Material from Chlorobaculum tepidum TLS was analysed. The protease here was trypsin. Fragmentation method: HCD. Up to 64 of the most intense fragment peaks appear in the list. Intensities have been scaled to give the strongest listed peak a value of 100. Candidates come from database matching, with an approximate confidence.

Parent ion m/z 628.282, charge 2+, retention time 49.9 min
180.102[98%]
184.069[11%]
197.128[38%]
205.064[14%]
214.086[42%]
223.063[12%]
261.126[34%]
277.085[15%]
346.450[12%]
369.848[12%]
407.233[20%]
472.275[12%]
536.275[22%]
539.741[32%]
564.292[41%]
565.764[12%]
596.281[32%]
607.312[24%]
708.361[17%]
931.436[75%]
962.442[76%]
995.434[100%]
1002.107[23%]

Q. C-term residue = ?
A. K, lysine.

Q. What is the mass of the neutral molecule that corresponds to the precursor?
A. 1254.549 Da, where the mass equals 2 times (m/z − 1.00728).

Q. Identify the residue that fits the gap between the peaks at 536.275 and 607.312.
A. The spacing of 71.037 matches alanine (A), whose residue mass is 71.037.

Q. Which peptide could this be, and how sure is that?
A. LM(+15.99)GDDTAEM(+15.99)IK
Estimated probability: 99%

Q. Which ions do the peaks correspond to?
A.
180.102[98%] ?
184.069[11%] ?
197.128[38%] b2-CH4SO
205.064[14%] ?
214.086[42%] ?
223.063[12%] ?
261.126[34%] b2
277.085[15%] ?
346.450[12%] ?
369.848[12%] ?
407.233[20%] y3
472.275[12%] y4-CH4SO
536.275[22%] y4
539.741[32%] ?
564.292[41%] ?
565.764[12%] ?
596.281[32%] prec-CH4SO^2
607.312[24%] y5
708.361[17%] y6
931.436[75%] y9-CH4SO
962.442[76%] ?
995.434[100%] y9
1002.107[23%] ?

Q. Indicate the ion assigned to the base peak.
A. That's y9 at m/z 995.434, in other words the last 9 residues (GDDTAEMIK), charge 1+.

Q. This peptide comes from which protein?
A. Transcriptional regulator, putative (CT0903, Q8KDZ1), residues 160 to 170.

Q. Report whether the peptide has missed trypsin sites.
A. No missed cleavages.

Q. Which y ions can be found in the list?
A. y3, y4, y5, y6 and y9.